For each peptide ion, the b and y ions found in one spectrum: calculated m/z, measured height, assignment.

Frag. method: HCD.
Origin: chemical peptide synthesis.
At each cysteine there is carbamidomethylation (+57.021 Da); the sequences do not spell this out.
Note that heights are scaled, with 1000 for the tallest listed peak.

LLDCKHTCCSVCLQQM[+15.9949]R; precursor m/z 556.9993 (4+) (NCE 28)
1) 687.802 (1000) "b11 2+"
2) 450.213 (860) "y3"
3) 578.271 (860) "y4"
4) 767.817 (760) "b12 2+"
5) 638.268 (630) "b10 2+"
6) 691.356 (570) "y5"
7) 851.386 (310) "y6"
8) 227.175 (250) "b2"
9) 175.119 (190) "y1"
10) 322.154 (160) "y2"
11) 426.197 (130) "y6 2+"
12) 594.752 (110) "b9 2+"
13) 824.359 (90) "b13 2+"
14) 346.181 (70) "y5 2+"
15) 425.847 (60) "b10 3+"
16) 289.639 (50) "y4 2+"
17) 342.202 (50) "b3"
18) 514.736 (50) "b8 2+"
19) 519.247 (50) "y8 2+"
20) 1374.596 (40) "b11"

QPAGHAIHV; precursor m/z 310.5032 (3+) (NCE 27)
1) 352.696 (1000) "y7 2+"
2) 255.145 (870) "y2"
3) 317.177 (750) "y6 2+"
4) 288.666 (610) "y5 2+"
5) 439.266 (530) "y4"
6) 118.086 (390) "y1"
7) 368.229 (140) "y3"
8) 401.222 (120) "y8 2+"
9) 633.347 (120) "y6"
10) 704.384 (90) "y7"
11) 576.325 (80) "y5"
12) 406.712 (50) "b8 2+"

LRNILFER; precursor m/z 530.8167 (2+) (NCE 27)
1) 175.119 (1000) "y1"
2) 886.515 (640) "b7"
3) 791.441 (420) "y6"
4) 610.404 (280) "b5"
5) 564.314 (210) "y4"
6) 757.472 (190) "b6"
7) 270.192 (170) "b2"
8) 677.398 (160) "y5"
9) 451.230 (120) "y3"
10) 497.319 (100) "b4"
11) 384.235 (60) "b3"
12) 304.162 (50) "y2"
13) 474.275 (50) "y7 2+"

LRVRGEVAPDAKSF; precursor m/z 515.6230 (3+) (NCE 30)
1) 547.309 (1000) "b10 2+"
2) 646.875 (600) "b12 2+"
3) 582.828 (486) "b11 2+"
4) 253.118 (257) "y2"
5) 166.086 (114) "y1"
6) 441.269 (57) "b8 2+"
7) 452.250 (57) "y4"
8) 381.213 (29) "y3"

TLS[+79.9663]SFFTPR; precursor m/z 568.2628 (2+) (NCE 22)
1) 921.387 (1000) "y7"
2) 215.139 (550) "b2"
3) 520.288 (390) "y4"
4) 373.219 (300) "y3"
5) 272.172 (290) "y2"
6) 754.388 (180) "y6"
7) 667.356 (170) "y5"
8) 382.137 (70) "b3"
9) 517.739 (70) "y8 2+"
10) 616.238 (40) "b5"
11) 763.306 (20) "b6"
12) 864.354 (20) "b7"

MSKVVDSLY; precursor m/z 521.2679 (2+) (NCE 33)
1) 182.081 (1000) "y1"
2) 747.371 (240) "b7"
3) 446.243 (130) "b4"
4) 545.312 (120) "b5"
5) 295.165 (80) "y2"
6) 660.339 (80) "b6"
7) 860.455 (80) "b8"
8) 347.175 (60) "b3"
9) 910.488 (50) "y8"
10) 219.080 (30) "b2"
11) 823.456 (30) "y7"
12) 374.189 (20) "b7 2+"